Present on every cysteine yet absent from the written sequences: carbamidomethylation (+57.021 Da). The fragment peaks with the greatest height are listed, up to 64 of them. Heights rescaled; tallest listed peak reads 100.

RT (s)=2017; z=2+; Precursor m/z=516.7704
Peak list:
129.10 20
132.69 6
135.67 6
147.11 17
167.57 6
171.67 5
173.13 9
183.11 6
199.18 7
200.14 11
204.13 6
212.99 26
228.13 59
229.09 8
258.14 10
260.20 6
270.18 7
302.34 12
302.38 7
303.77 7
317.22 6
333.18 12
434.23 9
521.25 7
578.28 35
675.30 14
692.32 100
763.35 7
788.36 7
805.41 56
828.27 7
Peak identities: y1-H2O 129.10, y1 147.11, a3 200.14, b3 228.13, y2-H2O 258.14, y3 333.18, y4 434.23, y5 521.25, y6 578.28, y7-NH3 675.30, y7 692.32, y8 805.41
Peptide call: GGIINGSTGEK
Assignment confidence: almost certain
Elemental formula: C42H73N13O17 | Calculated mass: 1031.5247 Da | Precursor error: +1.5 ppm | Backbone bonds with an ion: 7 of 10 | From protein: Protein ARG5,6, mitochondrial (ARG5,6, Q01217) | Location: 273-283 | Taxon: Saccharomyces cerevisiae | Residues whose order the peaks leave open: G1-I3, G9-E10

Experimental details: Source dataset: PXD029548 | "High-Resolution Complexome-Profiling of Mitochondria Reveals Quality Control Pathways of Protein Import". Organism(s): Saccharomyces cerevisiae. Complexome profiling of yeast mitochondria: digitonin-solubilised mitochondrial protein assemblies were separated by blue native gel electrophoresis, the gel lane was cryo-sliced into 0.3 mm slices and each slice was analysed by quantitative LC-MS to build abundance-mass profiles for the mitochondrial proteome. The profiles were used to find assemblies and quality-control factors at the protein import gate. The sample: material: isolated mitochondria; extract: digitonin-solubilised protein complexes, blue native gel slice; fraction: gel slice 113. Proteolysis was carried out with trypsin. What were the spectra measured on? Orbitrap Exploris 480.